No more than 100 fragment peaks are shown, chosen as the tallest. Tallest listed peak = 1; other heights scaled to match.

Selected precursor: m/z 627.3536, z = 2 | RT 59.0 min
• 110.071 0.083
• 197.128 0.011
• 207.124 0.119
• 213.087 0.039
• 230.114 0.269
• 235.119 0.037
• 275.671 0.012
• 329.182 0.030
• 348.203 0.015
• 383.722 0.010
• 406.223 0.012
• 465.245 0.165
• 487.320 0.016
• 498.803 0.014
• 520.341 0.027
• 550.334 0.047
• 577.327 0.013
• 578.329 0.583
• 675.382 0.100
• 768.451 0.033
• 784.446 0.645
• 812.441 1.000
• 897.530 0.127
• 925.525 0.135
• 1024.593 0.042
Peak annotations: 230.114 y2 | 329.182 y3 | 465.245 b1 | 578.329 b2 | 675.382 b3 | 812.441 b4 | 925.525 b5 | 1024.593 b6 | 213.087 y2-NH3 | 550.334 a2 | 784.446 a4 | 897.530 a5 | 197.128 int. VP | 207.124 int. PH-CO | 235.119 int. PH | 348.203 int. LPH | 110.071 imm H
Ranked matches:
1) [TMTpro]-C[Carbamidomethyl]LPHIVPN	99%
Modifications: a TMTpro tag on the N-terminus and carbamidomethylation on C1; Elemental formula: C50[13C]7H93N13[15N]2O14S; Calculated monoisotopic mass: 1252.6923 Da; Precursor error: +0.3 ppm; Intensity explained: 96%; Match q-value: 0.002; Precursor neutral mass: 1252.693 Da; Cleavage: one end was not made by the enzyme; Order not shown by the fragments: P7-N8

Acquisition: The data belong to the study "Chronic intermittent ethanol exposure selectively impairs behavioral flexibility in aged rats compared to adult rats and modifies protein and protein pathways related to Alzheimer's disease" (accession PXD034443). The sample was taken from Rattus norvegicus. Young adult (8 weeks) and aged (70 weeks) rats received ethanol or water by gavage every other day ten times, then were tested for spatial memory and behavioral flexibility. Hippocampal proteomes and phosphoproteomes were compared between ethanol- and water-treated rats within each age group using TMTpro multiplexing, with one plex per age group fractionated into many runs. The sample: material: hippocampus; time: aged (70 weeks old at start); tmt mix: ethanol gavage and water gavage rats; fraction: 6. The digest was prepared with trypsin. Analysis was carried out on Q Exactive HF.